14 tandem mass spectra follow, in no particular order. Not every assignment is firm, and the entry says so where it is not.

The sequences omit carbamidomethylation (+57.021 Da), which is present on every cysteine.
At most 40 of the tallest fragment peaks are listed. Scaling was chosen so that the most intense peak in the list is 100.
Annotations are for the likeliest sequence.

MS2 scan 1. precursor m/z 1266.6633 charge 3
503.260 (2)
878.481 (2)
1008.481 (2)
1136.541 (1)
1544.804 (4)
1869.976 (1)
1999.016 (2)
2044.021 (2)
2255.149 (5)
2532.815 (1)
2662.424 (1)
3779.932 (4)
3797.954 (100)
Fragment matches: y4 at 503.260; y8 at 1008.481; y9 +Q at 1136.541; y13 at 1544.804; y16 +DPL at 1869.976; y17 +E at 1999.016; b21 at 2044.021; b27 at 2662.424; precursor at 3797.954
Likeliest peptide: TSALKPSSSELLLAGSGAEEDPLPLVVQDQYVQEAR, probability 60%
Observed mass: 3796.968 Da

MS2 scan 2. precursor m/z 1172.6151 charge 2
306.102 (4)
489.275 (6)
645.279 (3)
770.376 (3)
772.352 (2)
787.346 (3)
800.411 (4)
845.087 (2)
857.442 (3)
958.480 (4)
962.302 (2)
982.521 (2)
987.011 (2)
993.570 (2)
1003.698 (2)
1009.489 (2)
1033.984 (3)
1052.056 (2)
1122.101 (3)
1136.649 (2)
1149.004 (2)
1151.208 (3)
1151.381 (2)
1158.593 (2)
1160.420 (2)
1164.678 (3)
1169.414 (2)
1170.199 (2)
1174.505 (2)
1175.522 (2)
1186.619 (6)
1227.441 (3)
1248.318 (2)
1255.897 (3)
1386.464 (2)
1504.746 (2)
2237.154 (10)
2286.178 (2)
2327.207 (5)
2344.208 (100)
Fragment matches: y4 at 489.275; y10 at 1186.619; b8 at 800.411; b10 +GT at 958.480; b12 +SL at 1158.593; precursor at 2344.208
Likeliest peptide: ELGSSVNLGTSLPLDSWVNVTR, probability 60%
Observed mass: 2343.216 Da

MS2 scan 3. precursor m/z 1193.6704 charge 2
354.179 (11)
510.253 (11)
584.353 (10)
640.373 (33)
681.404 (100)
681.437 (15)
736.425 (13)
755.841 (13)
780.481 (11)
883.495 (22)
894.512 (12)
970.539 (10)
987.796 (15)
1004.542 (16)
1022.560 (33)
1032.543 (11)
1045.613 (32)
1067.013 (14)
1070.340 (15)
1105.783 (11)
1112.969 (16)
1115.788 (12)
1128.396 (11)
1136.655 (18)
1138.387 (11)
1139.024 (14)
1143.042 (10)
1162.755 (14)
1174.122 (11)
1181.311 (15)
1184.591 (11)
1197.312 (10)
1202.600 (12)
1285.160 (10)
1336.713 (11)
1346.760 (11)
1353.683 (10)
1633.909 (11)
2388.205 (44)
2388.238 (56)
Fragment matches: y6 at 584.353; y7 +P at 681.404; y8 +V at 780.481; y11 +PPA at 1045.613; y14 +PGF at 1346.760; b6 at 640.373; b5-17 at 510.253; b7-17 at 736.425; b10-18 at 1022.560
Likeliest peptide: ADNILIIESAPGFPPAVPPAAGIR, probability 90%
Chemical formula: C110H176N28O31; Protein match: Taperin (Tprn, A2AI08); Observed mass: 2385.326 Da; Residues whose order the peaks leave open: A1-I6, I7-A10, P11-F13, P14-A16, P19-R24

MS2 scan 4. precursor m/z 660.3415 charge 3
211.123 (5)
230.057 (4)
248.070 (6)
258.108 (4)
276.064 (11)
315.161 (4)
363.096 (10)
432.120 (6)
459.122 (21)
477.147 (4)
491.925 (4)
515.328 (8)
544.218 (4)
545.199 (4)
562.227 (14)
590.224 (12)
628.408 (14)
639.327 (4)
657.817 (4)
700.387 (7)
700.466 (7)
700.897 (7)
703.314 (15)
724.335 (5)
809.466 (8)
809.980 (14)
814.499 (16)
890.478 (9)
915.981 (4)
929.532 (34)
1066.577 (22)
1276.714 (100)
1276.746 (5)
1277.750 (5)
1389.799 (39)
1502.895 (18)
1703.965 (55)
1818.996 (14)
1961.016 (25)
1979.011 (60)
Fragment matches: y4 at 515.328; y5 +L at 628.408; y6 +W at 814.499; y7 +D at 929.532; y8 +H at 1066.577; y10 +PL at 1276.714; y11 +L at 1389.799; y12 +I at 1502.895; y14 +SN at 1703.965; y15 +D at 1818.996; b2 +CD at 276.064; b3 +S at 363.096; b4 +N at 477.147; b5 +I at 590.224; b6 +L at 703.314; b4-18 at 459.122; b12-17^2+ at 724.335; a2 at 248.070; a5 at 562.227; precursor at 1979.011
Likeliest peptide: CDSNILPLHDWLILNR, probability 99%
Chemical formula: C88H139N25O25S; Protein match: Leucine-rich repeat-containing protein 15 (Lrrc15, Q80X72); Observed mass: 1978.003 Da; Residues whose order the peaks leave open: P7-L8, I13-R16

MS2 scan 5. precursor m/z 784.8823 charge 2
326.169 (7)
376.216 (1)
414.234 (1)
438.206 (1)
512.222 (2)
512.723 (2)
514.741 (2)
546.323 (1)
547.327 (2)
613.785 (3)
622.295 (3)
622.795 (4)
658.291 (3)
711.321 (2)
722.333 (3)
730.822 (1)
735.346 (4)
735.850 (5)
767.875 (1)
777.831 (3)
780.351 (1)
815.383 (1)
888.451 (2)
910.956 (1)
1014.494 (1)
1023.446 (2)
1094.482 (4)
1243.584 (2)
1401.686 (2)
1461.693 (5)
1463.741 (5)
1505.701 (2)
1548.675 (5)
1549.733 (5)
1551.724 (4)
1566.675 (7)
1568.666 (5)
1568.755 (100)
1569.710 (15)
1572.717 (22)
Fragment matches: y3 +QTK at 376.216; y5 +AV at 546.323; y12 at 1243.584; y12^2+ at 622.295; y14^2+ +PE at 735.346; b3 +VPE at 326.169; b7 at 780.351; b10 +AGD at 1023.446; b11 +A at 1094.482; y10-18 at 1014.494; y12-17^2+ at 613.785; precursor at 1568.755; y12^2+ M+1 at 622.795; y14^2+ M+1 at 735.850
Likeliest peptide: VPEPNENAGDAVQTK, probability 90%
Chemical formula: C65H105N19O26; Protein match: Pogo transposable element with ZNF domain (Pogz, Q8BZH4); Observed mass: 1567.750 Da; Residues whose order the peaks leave open: P2-E3, P4-N7, A8-D10, Q13-K15

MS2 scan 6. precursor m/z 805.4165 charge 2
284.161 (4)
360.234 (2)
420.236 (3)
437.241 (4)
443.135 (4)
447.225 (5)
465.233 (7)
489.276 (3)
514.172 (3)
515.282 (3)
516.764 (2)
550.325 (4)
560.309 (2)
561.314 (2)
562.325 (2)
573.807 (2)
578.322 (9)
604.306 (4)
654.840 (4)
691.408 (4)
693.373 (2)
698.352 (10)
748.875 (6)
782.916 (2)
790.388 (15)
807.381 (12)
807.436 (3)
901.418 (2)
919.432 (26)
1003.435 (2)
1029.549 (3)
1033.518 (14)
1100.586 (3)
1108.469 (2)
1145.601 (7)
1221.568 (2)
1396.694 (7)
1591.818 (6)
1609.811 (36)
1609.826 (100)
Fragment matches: y3 +GKR at 360.234; y4 +E at 489.276; y5 +D at 604.306; y6 +W at 790.388; y7 +E at 919.432; y8^2+ +L at 516.764; y9 +L at 1145.601; y10^2+ +Y at 654.840; y11^2+ +S at 698.352; y12^2+ +T at 748.875; b4 at 465.233; b5 +L at 578.322; b6 +L at 691.408; y7-18 at 901.418; b3-18 at 284.161; b4-18 at 447.225; b5-18 at 560.309; a4 at 437.241; a5 at 550.325; precursor at 1609.826
Likeliest peptide: ITSYLLEWDEGKR, probability 99%
Chemical formula: C73H112N18O23; Protein match: Fibronectin type III domain-containing protein 3B (Fndc3b, Q6NWW9); Observed mass: 1608.818 Da; Residues whose order the peaks leave open: G11-R13

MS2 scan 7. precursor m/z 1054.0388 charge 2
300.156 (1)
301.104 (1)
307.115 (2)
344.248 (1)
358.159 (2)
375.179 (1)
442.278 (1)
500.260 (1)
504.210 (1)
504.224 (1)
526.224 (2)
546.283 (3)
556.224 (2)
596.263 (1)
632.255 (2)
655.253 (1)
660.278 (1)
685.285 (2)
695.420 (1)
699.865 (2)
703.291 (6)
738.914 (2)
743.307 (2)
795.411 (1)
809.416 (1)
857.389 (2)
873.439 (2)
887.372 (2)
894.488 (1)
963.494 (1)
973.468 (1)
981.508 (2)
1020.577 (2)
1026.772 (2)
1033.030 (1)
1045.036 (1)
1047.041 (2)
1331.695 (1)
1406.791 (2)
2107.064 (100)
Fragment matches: y9 at 1020.577; b5 at 632.255; b6 +A at 703.291; b8 +PS at 887.372; b6-18 at 685.285; precursor-18^2+ at 1045.036; precursor at 2107.064
Likeliest peptide: FPEEEAPSTVLSQSLFTPK, probability 60%
Observed mass: 2106.063 Da

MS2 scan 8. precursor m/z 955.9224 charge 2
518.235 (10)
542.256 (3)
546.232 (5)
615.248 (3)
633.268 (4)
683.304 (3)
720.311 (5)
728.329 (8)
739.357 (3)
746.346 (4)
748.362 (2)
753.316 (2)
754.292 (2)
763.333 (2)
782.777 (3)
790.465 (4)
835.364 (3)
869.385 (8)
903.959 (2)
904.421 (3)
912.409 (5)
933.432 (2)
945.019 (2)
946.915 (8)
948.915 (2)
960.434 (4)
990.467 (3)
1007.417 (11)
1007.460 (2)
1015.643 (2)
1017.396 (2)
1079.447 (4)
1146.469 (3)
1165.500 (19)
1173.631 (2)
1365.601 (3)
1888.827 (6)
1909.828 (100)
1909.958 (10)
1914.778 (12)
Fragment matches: y7 at 835.364; y9 +GD at 1007.417; y11 +SA at 1165.500; y13 +SI at 1365.601; y13^2+ at 683.304; y17^2+ at 912.409; b5 at 546.232; b6 +S at 633.268; b7 +I at 746.346; b9 +SA at 904.421; b6-18 at 615.248; b7-18 at 728.329; a5 at 518.235; precursor-18^2+ at 946.915
Likeliest peptide: SSQGWSISAGDNWGESSR, probability 90%
Chemical formula: C79H115N25O31; Protein match: Trinucleotide repeat-containing gene 6A protein (Tnrc6a, Q3UHK8); Observed mass: 1909.830 Da; Residues whose order the peaks leave open: S2-W5, S8-A9, G10-D11, N12-R18

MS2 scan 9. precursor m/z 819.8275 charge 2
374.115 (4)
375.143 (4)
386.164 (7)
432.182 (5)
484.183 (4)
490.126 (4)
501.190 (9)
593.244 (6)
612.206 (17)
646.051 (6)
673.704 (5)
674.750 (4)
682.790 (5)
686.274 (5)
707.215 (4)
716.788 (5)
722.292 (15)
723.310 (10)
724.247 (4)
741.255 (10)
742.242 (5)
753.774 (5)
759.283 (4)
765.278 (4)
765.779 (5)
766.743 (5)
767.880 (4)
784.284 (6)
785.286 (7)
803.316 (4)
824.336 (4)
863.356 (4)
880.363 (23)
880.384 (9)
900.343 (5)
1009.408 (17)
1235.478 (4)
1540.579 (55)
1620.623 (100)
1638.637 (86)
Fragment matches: y5 at 593.244; y6 +E at 722.292; y8 +GT at 880.363; y9 +E at 1009.408; b3 +QEQ at 386.164; b4 +D at 501.190; b6 +EE at 759.283; y11-18 at 1235.478; b6-18 at 741.255; b6-17 at 742.242; precursor at 1638.637; DEE internal at 374.115
Likeliest peptide: QEQDEEGTEEDSSR, probability 90%
Chemical formula: C61H95N19O34; Protein match: Partitioning defective 3 homolog (Pard3, Q99NH2); Observed mass: 1637.640 Da; Residues whose order the peaks leave open: Q1-Q3, G7-T8, E10-R14

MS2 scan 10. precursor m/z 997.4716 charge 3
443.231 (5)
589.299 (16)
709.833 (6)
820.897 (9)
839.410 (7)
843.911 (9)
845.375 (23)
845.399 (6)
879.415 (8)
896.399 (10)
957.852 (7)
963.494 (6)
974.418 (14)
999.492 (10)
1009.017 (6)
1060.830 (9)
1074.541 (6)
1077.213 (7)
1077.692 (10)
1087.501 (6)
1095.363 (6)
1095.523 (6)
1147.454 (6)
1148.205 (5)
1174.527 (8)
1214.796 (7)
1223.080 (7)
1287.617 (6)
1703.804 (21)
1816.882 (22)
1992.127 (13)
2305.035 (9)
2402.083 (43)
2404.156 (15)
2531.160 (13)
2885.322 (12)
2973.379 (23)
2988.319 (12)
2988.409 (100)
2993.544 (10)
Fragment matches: y7 at 845.375; y8 +E at 974.418; y9 +L at 1087.501; y10 +S at 1174.527; y11 +L at 1287.617; y14^2+ +PQQ at 820.897; b14 at 1703.804; b15 +L at 1816.882
Likeliest peptide: KLELADYLCEDPQQLSLEDTFSTM[+15.9949]K, probability 90%
Chemical formula: C129H204N30O47S2; Protein match: Inverted formin-2 (Inf2, Q0GNC1); Observed mass: 2989.393 Da; Residues whose order the peaks leave open: K1-D11, P12-Q14, D19-K25

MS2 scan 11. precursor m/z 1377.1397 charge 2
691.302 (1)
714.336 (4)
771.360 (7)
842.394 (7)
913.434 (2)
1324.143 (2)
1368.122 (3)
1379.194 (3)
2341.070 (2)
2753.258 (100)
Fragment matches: y6 at 714.336; y7 +G at 771.360; y8 +A at 842.394; y9 +A at 913.434; b7 at 691.302; precursor-18^2+ at 1368.122; precursor at 2753.258
Likeliest peptide: ALNDGGYGPYSDVSEITTAAGPPGQCR, probability 60%
Observed mass: 2752.265 Da

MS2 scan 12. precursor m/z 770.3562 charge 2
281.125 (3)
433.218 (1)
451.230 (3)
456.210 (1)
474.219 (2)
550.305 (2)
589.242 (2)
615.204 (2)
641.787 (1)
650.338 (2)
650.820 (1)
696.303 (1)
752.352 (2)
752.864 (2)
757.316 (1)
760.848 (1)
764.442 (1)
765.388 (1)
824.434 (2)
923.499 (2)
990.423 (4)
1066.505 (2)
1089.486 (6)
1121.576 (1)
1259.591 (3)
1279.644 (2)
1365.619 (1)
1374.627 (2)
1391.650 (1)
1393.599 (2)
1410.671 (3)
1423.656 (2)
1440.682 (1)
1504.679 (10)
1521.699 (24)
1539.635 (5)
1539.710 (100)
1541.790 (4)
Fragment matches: y3 +EFR at 451.230; y4 +V at 550.305; y10 at 1365.619; b8 at 990.423; b9 +V at 1089.486; y3-18 at 433.218; precursor at 1539.710
Likeliest peptide: SSNFM[+15.9949]YLMVEFR, probability 75% / SSNFMYLM[+15.9949]VEFR, probability 15%
Protein match: Phosphatidylinositol 3-kinase catalytic subunit type 3 (Pik3c3, Q6PF93); Observed mass: 1538.698 Da

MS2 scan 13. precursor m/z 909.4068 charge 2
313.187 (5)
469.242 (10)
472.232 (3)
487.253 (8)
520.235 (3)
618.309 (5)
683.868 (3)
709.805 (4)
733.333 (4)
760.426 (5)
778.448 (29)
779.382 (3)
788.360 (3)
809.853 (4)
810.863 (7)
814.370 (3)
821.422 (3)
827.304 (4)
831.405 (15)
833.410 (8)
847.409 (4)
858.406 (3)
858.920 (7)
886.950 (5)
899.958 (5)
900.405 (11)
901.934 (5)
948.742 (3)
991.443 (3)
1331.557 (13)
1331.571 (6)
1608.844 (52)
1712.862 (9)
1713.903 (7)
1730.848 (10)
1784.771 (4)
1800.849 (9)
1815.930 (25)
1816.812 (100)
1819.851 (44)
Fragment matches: y5 at 618.309; y6 +D at 733.333; y11 at 1331.557; y12^2+ +S at 709.805; y14^2+ +LS at 809.853; b3 +AQL at 313.187; b5 +SS at 487.253; y4-18 at 472.232; b5-18 at 469.242; precursor-18^2+ at 900.405
Likeliest peptide: AQLSSPEDQEDQDDIK, probability 90%
Chemical formula: C73H116N20O34; Protein match: Telomerase-binding protein EST1A (Smg6, P61406); Observed mass: 1816.799 Da; Residues whose order the peaks leave open: A1-Q2, P6-E10, Q12-K16

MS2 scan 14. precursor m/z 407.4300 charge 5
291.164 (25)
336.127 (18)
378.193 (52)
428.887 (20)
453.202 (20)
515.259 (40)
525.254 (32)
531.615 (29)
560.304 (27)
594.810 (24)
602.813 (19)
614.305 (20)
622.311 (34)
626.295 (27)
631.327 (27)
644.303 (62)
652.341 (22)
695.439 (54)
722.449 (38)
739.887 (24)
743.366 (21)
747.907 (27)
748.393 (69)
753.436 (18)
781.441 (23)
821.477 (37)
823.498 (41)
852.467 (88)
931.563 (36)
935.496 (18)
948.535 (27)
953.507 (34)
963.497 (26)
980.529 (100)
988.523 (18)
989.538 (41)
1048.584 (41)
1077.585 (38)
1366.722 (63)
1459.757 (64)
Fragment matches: y3 +GSK at 291.164; y4 +S at 378.193; y5 +H at 515.259; y6 +E at 644.303; y7 +V at 743.366; y9 +PL at 953.507; y12 +AWR at 1366.722; y13^2+ +Q at 747.907; y6-18 at 626.295; y9-18 at 935.496
Likeliest peptide: SILKPQAWRPLVEHSGSK, probability 90%
Chemical formula: C92H149N27O25; Protein match: Supervillin (Svil, Q8K4L3); Observed mass: 2032.114 Da; Residues whose order the peaks leave open: S1-P5, A7-R9, P10-L11, G16-K18

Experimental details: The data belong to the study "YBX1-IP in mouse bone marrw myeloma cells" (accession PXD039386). The sample was prepared from Mus musculus. Proteins interacting with YBX1 were immunoprecipitated from total lysate of mouse bone marrow myeloma cells using a YBX1 antibody and identified by mass spectrometry. Sample conditions: material: bone marrow myeloma cells; treatment: immunoprecipitation with anti-YBX1 antibody; extract: YBX1 immunoprecipitate, in-gel trypsin digest. The digestion used trypsin. Mass spectrometer Q Exactive HF, fragmentation CID.